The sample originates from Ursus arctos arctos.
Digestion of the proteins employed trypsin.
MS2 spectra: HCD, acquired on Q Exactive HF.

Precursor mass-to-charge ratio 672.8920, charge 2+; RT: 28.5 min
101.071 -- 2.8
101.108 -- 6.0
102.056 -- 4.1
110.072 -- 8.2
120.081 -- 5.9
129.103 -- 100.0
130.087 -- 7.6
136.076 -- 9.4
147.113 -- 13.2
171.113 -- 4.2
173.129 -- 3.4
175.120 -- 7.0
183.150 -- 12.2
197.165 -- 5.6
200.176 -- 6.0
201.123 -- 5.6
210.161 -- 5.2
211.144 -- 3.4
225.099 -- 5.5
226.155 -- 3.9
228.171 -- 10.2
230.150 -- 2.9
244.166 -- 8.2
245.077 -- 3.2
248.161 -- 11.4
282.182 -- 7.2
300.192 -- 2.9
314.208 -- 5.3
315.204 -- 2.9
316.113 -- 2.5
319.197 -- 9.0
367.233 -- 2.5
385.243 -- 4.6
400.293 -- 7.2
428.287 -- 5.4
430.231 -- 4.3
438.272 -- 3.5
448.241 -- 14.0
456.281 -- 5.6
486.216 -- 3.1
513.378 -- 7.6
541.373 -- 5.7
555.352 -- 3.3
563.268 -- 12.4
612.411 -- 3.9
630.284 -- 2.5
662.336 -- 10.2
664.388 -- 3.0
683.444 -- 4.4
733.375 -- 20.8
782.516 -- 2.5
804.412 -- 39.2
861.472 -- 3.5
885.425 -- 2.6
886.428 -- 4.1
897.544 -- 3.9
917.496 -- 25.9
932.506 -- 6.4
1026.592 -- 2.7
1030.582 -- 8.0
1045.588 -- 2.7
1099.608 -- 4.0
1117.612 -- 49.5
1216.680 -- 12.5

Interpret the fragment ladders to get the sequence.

The precursor at m/z 672.8920, charge 2+, has a neutral mass of 1343.769 Da.

In the y series, reading runs from the C-terminus and begins at water plus a proton (19.018):
y1 147.113: +128.095 = K
y2 248.161: +101.048 = T
y3 319.197: +71.036 = A
y4 448.241: +129.044 = E
y5 563.268: +115.027 = D
y6 662.336: +99.068 = V
y7 733.375: +71.039 = A
y8 804.412: +71.037 = A
y9 917.496: +113.084 = L/I
y10 1030.582: +113.086 = L/I
y11 1117.612: +87.030 = S
y12 1216.680: +99.068 = V
From the final y ion to the full peptide (MH+): 128.10 = K

Series: b; read from: N-terminus; start: a proton (1.007):
b2 228.171: +227.164 = a gap, perhaps K + V
b3 315.204: +87.033 = S
b4 428.287: +113.083 = L/I
b5 541.373: +113.086 = L/I
b6 612.411: +71.038 = A
b7 683.444: +71.033 = A
b8 782.516: +99.072 = V
b9 897.544: +115.028 = D
b10 1026.592: +129.048 = E
Subtracting water and the last b ion from MH+: 300.17 = an unresolved gap

We match the spectrum to KVSLLAAVDEATK, calculated mass 1343.766 Da. These steps cannot tell L from I.

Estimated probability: 0.99
Ion assignments:
101.108  a1
102.056  E immonium
129.103  y1-H2O
130.087  y1-NH3
147.113  y1
171.113  int AV
173.129  int SL-CO
200.176  a2
201.123  int SL
210.161  b2-H2O
211.144  b2-NH3
228.171  b2
230.150  y2-H2O
245.077  int DE
248.161  y2
282.182  int VSL-H2O
300.192  int VSL
314.208  int SLL
315.204  b3
316.113  int DEA
319.197  y3
385.243  int SLLA
400.293  a4
428.287  b4
430.231  y4-H2O
448.241  y4
513.378  a5
541.373  b5
563.268  y5
612.411  b6
662.336  y6
683.444  b7
733.375  y7
782.516  b8
804.412  y8
897.544  b9
917.496  y9
1026.592  b10
1030.582  y10
1099.608  y11-H2O
1117.612  y11
1216.680  y12